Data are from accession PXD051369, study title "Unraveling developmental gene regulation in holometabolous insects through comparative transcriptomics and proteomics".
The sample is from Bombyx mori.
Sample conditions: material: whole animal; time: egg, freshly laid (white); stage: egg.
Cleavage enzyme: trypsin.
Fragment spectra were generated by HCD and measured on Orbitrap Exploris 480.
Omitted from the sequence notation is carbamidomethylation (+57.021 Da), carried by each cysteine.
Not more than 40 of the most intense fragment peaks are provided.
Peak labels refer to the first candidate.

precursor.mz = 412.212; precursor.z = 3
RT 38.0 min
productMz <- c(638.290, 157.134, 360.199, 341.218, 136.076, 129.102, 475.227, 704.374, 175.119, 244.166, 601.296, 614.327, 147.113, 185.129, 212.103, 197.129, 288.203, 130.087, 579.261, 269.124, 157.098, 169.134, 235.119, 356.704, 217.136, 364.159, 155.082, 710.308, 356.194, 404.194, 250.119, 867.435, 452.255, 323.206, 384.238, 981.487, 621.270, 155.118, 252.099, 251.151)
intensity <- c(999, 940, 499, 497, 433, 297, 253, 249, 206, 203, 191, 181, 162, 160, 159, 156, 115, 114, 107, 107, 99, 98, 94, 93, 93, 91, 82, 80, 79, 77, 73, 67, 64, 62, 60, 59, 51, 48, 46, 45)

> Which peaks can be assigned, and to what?
147.113: y1 +K | 244.166: y2 +P | 341.218: y3 +P | 704.374: y6 +PHE | 867.435: y7 +Y | 981.487: y8 +N | 157.098: b2 +VG | 130.087: y1-NH3 | 323.206: y3-H2O | 452.255: y4-H2O | 129.102: a2 | 269.124: int GPN | 364.159: int PHE | 136.076: immonium Y

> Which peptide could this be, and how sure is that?
VGPNYPHEPPK (99%)

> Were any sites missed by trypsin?
Count: 0.

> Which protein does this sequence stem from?
E2 NEDD8-conjugating enzyme (692934, Q2F5S2), residues 82 to 92.